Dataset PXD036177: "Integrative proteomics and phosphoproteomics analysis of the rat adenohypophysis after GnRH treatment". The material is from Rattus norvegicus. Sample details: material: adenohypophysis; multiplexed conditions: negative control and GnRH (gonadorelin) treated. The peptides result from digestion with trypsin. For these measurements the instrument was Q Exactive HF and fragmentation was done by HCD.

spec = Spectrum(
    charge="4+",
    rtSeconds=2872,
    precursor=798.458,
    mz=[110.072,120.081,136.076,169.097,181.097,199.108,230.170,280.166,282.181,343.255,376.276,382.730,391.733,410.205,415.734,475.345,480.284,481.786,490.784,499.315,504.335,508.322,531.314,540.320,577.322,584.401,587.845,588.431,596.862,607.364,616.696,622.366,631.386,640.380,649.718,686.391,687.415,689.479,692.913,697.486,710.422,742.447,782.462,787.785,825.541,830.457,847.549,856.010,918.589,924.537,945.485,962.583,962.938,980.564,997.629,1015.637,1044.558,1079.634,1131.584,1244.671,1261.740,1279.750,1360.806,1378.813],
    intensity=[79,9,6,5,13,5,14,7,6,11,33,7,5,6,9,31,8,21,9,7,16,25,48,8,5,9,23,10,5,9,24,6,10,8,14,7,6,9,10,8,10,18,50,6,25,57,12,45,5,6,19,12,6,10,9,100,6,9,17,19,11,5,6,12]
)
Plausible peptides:
1. (tmt)-LAGLLQHPDPIVINHVISVDPNDQK(tmt), probability 0.99
Modifications: a TMT 6/10/11-plex tag on the N-terminus and a TMT 6/10/11-plex tag on K25
Elemental formula: C138[13C]8H238N36[15N]2O41
Explained intensity: 46%
Taxon: Rattus norvegicus
Precursor neutral mass: 3189.803 Da
Ions assigned:
110.072	H immonium
230.170	whole tag
343.255	b1
376.276	y1
415.734	y5++
504.335	y2
584.401	b4
587.845	b9++
616.696	b15+++
649.718	b16+++
687.415	b17+++
692.913	b11++
697.486	b5
742.447	b12++
787.785	b20+++
825.541	b6
830.457	y5
856.010	b14++
924.537	b15++
945.485	y6
1044.558	y7
1131.584	y8
1244.671	y9